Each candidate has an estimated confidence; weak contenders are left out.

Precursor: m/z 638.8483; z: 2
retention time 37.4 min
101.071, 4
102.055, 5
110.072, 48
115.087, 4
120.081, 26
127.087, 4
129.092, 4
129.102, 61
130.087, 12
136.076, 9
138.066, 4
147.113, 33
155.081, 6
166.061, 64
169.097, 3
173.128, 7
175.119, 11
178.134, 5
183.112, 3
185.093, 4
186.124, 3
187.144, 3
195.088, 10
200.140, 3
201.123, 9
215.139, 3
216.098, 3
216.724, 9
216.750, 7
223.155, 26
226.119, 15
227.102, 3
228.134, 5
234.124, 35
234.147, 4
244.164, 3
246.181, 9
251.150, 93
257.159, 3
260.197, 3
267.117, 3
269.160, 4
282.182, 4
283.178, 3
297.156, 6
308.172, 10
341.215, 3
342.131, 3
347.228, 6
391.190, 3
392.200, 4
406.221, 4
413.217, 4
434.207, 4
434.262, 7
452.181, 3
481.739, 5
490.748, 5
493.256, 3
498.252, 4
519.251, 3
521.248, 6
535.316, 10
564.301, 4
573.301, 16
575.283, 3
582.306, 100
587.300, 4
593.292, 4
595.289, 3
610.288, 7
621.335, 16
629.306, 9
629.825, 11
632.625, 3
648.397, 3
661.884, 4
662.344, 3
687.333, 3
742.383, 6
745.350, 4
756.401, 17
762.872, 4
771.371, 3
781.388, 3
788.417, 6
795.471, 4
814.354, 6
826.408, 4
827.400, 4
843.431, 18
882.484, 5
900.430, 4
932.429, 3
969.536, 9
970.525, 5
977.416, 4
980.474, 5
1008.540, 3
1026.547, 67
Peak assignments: imm H 110.072 | imm F 120.081 | y1-H2O 129.102 | y1-NH3 130.087 | y1 147.113 | internal TV-CO 173.128 | internal TV-H2O 183.112 | internal LT-CO 187.144 | internal HG 195.088 | internal TV 201.123 | internal LT 215.139 | a2 223.155 | y2 246.181 | b2 251.150 | b3 308.172 | y3 347.228 | b8-H2O++ 413.217 | y4 434.262 | y5 535.316 | y11-H2O++ 573.301 | y11++ 582.306 | b6 629.306 | y6 648.397 | b7 742.383 | y7 795.471 | b8 843.431 | y8 882.484 | y9 969.536 | y10-H2O 1008.540 | y10 1026.547
Candidate: IHGSSFLTSTVK (99%)
Theoretical neutral mass: 1275.6823 Da
Matched intensity: 59%

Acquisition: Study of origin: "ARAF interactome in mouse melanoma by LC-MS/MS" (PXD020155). Source organism: Mus musculus. Recorded for this sample: strain: NRAS-mutated mouse melanoma cells; material: cultured melanoma cells; medium: HAM F-12 with 10% fetal bovine serum; extract: anti-ARAF immunoprecipitation, on-bead tryptic digest. The digest was prepared with trypsin. Note that the data were acquired on Q Exactive HF-X with HCD fragmentation.